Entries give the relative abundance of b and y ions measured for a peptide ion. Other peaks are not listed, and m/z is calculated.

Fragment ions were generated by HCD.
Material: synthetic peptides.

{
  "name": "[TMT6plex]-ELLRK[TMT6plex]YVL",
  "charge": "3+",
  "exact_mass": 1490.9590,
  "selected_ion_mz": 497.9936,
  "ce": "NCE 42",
  "mz": [132.102, 231.170, 359.213, 371.245, 454.300, 472.297, 510.842, 567.384, 585.381, 631.405, 741.482, 751.492],
  "intensity": [110, 178, 616, 178, 151, 1000, 178, 274, 343, 27, 178, 110],
  "ann": ["y1", "y2", "b1", "b4^2", "y5^2", "b2", "y6^2", "y7^2", "b3", "b6^2", "b4", "y4"]
}

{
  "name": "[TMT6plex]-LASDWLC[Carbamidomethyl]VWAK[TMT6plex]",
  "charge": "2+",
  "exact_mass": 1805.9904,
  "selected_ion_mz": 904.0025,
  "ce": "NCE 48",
  "mz": [343.254, 376.276, 414.291, 447.313, 501.323, 616.350, 633.392, 732.461, 802.430, 892.491, 915.514, 1075.544],
  "intensity": [770, 360, 350, 230, 130, 1000, 100, 20, 170, 20, 80, 30],
  "ann": ["b1", "y1", "b2", "y2", "b3", "b4", "y3", "y4", "b5", "y5", "b6", "b7"]
}

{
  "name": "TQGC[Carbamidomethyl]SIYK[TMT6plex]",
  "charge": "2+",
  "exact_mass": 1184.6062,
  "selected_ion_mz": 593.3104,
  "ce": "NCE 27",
  "mz": [230.114, 287.135, 376.276, 447.166, 450.247, 534.198, 539.339, 542.787, 647.282, 652.423, 739.455, 899.486, 956.507],
  "intensity": [590, 160, 380, 120, 40, 40, 1000, 40, 60, 250, 450, 150, 750],
  "ann": ["b2", "b3", "y1", "b4", "y5^2", "b5", "y2", "y7^2", "b6", "y3", "y4", "y5", "y6"]
}

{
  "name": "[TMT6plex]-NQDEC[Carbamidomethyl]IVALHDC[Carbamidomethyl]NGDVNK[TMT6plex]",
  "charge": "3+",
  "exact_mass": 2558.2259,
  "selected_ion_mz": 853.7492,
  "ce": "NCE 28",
  "mz": [344.213, 376.276, 490.319, 587.299, 589.387, 644.301, 700.843, 704.414, 705.356, 716.341, 736.362, 761.435, 762.869, 785.896, 842.885, 875.478, 876.372, 899.906, 922.453, 928.417, 985.930, 989.456, 1035.509, 1044.488, 1088.524, 1092.486, 1150.536, 1159.562, 1272.646, 1287.595, 1400.679, 1471.716],
  "intensity": [31, 156, 250, 188, 406, 1000, 297, 109, 312, 94, 250, 234, 531, 94, 188, 188, 250, 234, 47, 78, 375, 344, 438, 31, 250, 47, 609, 422, 438, 375, 78, 62],
  "ann": ["b1", "y1", "y2", "b3", "y3", "y9^2", "y10^2", "y4", "b10^2", "b4", "y11^2", "y5", "b11^2", "y12^2", "b12^2", "y6", "b5", "b13^2", "y14^2", "b14^2", "b15^2", "b6", "y7", "y16^2", "b7", "b17^2", "y8", "b8", "b9", "y9", "y10", "y11"]
}

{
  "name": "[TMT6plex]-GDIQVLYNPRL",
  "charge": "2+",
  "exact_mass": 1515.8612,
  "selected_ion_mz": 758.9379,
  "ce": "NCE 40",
  "mz": [287.192, 288.203, 385.256, 402.219, 499.299, 515.303, 643.361, 662.362, 693.391, 742.430, 775.446, 855.514, 874.515, 1002.573, 1018.577, 1115.657, 1132.620, 1230.684],
  "intensity": [100, 30, 340, 1000, 80, 300, 1000, 170, 60, 790, 100, 510, 130, 300, 140, 340, 90, 50],
  "ann": ["b1", "y2", "y3", "b2", "y4", "b3", "b4", "y5", "b10^2", "b5", "y6", "b6", "y7", "y8", "b7", "y9", "b8", "y10"]
}

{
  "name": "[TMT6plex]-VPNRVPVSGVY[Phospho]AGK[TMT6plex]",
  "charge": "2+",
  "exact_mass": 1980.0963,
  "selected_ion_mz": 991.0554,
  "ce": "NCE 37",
  "mz": [329.239, 376.276, 433.297, 504.334, 540.334, 593.807, 617.877, 696.435, 721.392, 739.392, 747.364, 795.504, 826.940, 846.432, 903.454, 990.486, 1078.657, 1135.678, 1186.607, 1234.747, 1285.675, 1652.872],
  "intensity": [1000, 500, 370, 260, 70, 30, 40, 470, 80, 30, 160, 370, 580, 70, 180, 470, 80, 30, 420, 40, 70, 120],
  "ann": ["b1", "y1", "y2", "y3", "b3", "y9^2", "b10^2", "b4", "y11^2", "b11^2", "y4", "b5", "y13^2", "y5", "y6", "y7", "b8", "b9", "y9", "b10", "y10", "y13"]
}

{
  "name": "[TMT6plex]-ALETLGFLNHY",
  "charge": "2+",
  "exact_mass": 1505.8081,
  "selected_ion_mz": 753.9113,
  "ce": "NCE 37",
  "mz": [301.207, 319.140, 414.291, 433.183, 543.334, 546.267, 644.382, 663.374, 693.336, 750.357, 757.466, 814.487, 863.441, 961.556, 964.489, 1074.640, 1188.683],
  "intensity": [160, 390, 140, 90, 330, 30, 440, 50, 10, 30, 290, 1000, 10, 640, 10, 250, 310],
  "ann": ["b1", "y2", "b2", "y3", "b3", "y4", "b4", "b10^2", "y5", "y6", "b5", "b6", "y7", "b7", "y8", "b8", "b9"]
}

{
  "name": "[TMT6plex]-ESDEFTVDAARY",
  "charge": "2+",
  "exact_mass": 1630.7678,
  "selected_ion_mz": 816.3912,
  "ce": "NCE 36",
  "mz": [182.081, 338.182, 359.213, 409.219, 446.245, 480.257, 561.272, 595.283, 690.314, 694.352, 725.854, 795.400, 837.383, 938.430, 942.468, 1037.499, 1071.510, 1152.526, 1186.537, 1223.563, 1273.570, 1294.600],
  "intensity": [10, 40, 230, 40, 70, 1000, 510, 60, 390, 40, 100, 60, 320, 240, 110, 60, 240, 370, 40, 60, 140, 60],
  "ann": ["y1", "y2", "b1", "y3", "b2", "y4", "b3", "y5", "b4", "y6", "b11^2", "y7", "b5", "b6", "y8", "b7", "y9", "b8", "y10", "b9", "y11", "b10"]
}